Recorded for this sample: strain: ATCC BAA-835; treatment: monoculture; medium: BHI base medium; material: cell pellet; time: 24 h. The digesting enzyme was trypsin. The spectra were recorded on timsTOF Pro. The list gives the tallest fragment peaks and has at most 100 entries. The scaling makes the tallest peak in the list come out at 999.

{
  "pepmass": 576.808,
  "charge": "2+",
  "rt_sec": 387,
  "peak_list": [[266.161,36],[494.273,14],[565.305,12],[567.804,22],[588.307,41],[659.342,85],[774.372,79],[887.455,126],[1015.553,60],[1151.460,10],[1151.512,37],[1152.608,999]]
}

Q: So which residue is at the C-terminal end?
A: That is arginine (R).

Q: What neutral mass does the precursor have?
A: Applying (m/z − 1.00728) × 2 yields 1151.601 Da.

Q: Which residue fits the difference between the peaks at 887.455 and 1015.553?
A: For a gap of 128.098, the match is lysine (K), with residue mass 128.095.

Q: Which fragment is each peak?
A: y6 (588.307), y7 (659.342), y8 (774.372), y9 (887.455), y10 (1015.553), b2 (266.161), b4 (494.273), b5 (565.305), p-18^2+ (567.804), p (1152.608)

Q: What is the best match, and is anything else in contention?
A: HKIDAPSGTAR (secure)